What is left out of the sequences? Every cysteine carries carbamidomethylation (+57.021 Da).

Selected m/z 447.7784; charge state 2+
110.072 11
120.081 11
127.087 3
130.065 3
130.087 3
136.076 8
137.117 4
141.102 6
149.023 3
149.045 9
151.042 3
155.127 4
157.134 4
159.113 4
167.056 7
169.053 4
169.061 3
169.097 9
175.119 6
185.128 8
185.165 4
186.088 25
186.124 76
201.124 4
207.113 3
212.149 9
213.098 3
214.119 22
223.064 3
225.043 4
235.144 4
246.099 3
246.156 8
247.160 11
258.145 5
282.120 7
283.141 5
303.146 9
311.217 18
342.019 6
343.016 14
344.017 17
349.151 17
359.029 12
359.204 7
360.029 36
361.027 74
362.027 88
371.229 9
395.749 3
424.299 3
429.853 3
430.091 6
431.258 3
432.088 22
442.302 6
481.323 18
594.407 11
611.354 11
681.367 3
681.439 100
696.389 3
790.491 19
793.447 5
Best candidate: NVSIGIVGK(+8.01), probability 99%
PTMs: a heavy SILAC label on K9
Chemical formula: C33[13C]6H71N9[15N]2O12
Calculated mass: 893.5426 Da
From protein: Proteasome subunit alpha type-1 (PSMA1, P25786)
Protein positions: 209-217
Taxon: Homo sapiens
Order not fixed by the main ion series: N1-V2
Labelled peaks:
137.117 → y1-H2O
155.127 → y1
186.124 → a2
212.149 → y2
214.119 → b2
258.145 → int SIG
283.141 → b3-H2O
311.217 → y3
371.229 → int SIGI
424.299 → y4
481.323 → y5
594.407 → y6
681.439 → y7

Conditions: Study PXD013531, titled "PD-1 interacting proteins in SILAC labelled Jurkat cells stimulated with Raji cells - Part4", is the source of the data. This sample is of Homo sapiens origin. The digest was prepared with trypsin. Acquisition instrument: Orbitrap Fusion Lumos. The software merged each recognised isotope cluster into one peak at charge 1.